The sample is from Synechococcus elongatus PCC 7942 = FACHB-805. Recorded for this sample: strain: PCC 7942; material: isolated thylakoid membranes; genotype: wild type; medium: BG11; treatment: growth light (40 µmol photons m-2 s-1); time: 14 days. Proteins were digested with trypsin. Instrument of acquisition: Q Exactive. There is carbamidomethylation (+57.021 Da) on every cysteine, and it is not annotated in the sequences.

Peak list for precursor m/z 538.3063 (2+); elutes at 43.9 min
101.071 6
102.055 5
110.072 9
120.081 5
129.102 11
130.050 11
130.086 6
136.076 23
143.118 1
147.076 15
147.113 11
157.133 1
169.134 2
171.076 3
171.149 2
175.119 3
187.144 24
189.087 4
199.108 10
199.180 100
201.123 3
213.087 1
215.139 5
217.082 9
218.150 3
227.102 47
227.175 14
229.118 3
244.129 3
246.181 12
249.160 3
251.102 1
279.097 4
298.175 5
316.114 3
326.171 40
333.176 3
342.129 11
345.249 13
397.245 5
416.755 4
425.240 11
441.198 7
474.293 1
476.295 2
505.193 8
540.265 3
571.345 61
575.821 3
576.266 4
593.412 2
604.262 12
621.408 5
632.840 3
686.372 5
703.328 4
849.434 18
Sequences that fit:
1) LIYDPEVVK, 99%
Chemical formula: C51H82N10O15; Calculated mass: 1074.5961 Da; Explained intensity: 72%; Cleavages seen: 7 of 8; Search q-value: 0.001; From protein: D-fructose 1,6-bisphosphatase class 2/sedoheptulose 1,7-bisphosphatase (Synpcc7942_0505, Q31QY2); Organism: Synechococcus elongatus; Peptide ends: one end was not made by the enzyme
Fragment matches:
102.055,imm E
129.102,y1-H2O
130.086,y1-NH3
136.076,imm Y
147.113,y1
199.108,internal PE-CO
199.180,a2
201.123,internal EV-CO
213.087,internal DP
227.102,internal PE
227.175,b2
229.118,internal EV
246.181,y2
251.102,internal YD-CO
279.097,internal YD
326.171,internal PEV
342.129,internal DPE
345.249,y3
425.240,internal PEVV
441.198,internal DPEV
474.293,y4
505.193,internal YDPE
571.345,y5
686.372,y6
849.434,y7